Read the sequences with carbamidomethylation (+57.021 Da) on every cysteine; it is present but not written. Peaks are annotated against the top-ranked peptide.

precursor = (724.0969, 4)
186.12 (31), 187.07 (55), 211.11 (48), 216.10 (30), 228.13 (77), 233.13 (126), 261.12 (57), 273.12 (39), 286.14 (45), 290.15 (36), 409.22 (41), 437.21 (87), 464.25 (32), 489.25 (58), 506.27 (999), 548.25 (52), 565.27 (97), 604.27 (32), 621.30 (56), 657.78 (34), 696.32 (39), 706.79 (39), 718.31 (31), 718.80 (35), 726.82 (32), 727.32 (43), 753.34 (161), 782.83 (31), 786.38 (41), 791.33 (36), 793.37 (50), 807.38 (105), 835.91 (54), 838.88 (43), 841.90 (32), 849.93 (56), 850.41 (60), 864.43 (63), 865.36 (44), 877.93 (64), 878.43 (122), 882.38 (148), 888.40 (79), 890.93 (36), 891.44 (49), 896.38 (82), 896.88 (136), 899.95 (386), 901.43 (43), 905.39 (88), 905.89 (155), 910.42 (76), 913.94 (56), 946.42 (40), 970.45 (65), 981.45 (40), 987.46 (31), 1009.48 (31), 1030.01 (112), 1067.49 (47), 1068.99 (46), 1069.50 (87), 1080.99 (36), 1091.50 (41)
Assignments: none
Proposed sequence: unknown

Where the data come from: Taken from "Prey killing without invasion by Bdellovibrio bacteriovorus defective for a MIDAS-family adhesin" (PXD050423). Recorded for this sample: organism: Escherichia coli prey with Bdellovibrio bacteriovorus predator; strain: B. bacteriovorus HD100 Δbd0875 on E. coli S17-1; material: empty bdelloplasts enriched by Percoll gradient; genotype: predator deletion of bd0875 (MIDAS adhesin). Proteolysis was carried out with trypsin. Instrument: Q Exactive, HCD.